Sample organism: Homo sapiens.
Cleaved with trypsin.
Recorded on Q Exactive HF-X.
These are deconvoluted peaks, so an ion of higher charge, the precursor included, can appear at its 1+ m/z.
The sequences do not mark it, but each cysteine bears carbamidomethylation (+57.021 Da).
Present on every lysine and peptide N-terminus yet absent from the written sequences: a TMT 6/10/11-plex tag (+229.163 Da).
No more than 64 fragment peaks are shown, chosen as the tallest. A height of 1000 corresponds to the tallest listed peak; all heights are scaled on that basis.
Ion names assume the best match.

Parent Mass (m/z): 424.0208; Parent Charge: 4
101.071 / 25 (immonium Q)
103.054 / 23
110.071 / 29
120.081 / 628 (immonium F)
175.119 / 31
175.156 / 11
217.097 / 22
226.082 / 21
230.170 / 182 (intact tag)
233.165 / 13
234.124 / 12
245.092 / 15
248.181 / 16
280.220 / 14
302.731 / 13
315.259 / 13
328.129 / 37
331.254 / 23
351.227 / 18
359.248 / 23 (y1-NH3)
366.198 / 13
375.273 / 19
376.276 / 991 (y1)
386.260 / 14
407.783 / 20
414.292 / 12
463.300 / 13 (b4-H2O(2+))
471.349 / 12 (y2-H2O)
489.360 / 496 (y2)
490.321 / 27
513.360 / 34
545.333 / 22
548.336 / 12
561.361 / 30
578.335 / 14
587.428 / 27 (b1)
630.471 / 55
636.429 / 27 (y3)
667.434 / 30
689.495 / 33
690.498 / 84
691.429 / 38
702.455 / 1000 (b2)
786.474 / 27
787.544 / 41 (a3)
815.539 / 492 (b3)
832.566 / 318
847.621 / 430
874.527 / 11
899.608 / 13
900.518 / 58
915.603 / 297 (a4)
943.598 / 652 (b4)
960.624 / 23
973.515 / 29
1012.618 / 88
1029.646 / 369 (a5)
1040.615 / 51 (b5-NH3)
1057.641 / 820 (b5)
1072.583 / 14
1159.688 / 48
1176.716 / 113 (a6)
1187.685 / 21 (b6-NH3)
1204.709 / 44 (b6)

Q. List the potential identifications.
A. KDLQNFLK (99%)

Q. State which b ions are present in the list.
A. b1, b2, b3, b4, b5 and b6.